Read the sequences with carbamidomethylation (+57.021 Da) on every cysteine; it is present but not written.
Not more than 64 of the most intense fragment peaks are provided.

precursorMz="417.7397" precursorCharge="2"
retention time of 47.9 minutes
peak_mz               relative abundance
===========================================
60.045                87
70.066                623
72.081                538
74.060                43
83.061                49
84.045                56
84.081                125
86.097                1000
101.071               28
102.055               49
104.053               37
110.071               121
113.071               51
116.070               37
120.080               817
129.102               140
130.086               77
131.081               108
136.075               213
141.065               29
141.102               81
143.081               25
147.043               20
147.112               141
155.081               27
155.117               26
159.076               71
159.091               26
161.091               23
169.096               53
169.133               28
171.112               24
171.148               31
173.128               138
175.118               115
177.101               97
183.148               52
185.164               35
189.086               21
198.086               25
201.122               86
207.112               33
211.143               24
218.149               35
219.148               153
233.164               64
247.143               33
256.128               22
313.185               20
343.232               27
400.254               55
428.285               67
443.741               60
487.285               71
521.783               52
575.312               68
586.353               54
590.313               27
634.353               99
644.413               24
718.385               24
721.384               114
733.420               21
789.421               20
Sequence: LSFSGPVK (99%)
Molecular formula: C39H63N9O11 | Share of listed intensity explained: 64% | Protein match: Beta-galactosidase (GLB1, A0A671U7U3) | Location: 388-395 | Order taken from the database: P6-V7
Fragment assignments: {"60.045": "imm(S)", "70.066": "imm(P)", "72.081": "imm(V)", "84.081": "imm(K-NH3)", "86.097": "imm(L/I)", "120.080": "imm(F)", "129.102": "y1-H2O", "130.086": "y1-NH3", "147.112": "y1", "155.081": "internal-GP", "173.128": "a2", "201.122": "b2", "343.232": "y3", "400.254": "y4", "487.285": "y5", "634.353": "y6", "721.384": "y7"}

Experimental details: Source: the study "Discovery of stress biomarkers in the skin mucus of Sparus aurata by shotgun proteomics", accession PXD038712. Organism(s): Sparus aurata. Conditions of this sample: material: skin mucus; treatment: hypoxia. The peptides result from digestion with trypsin. Instrument of acquisition: Q Exactive.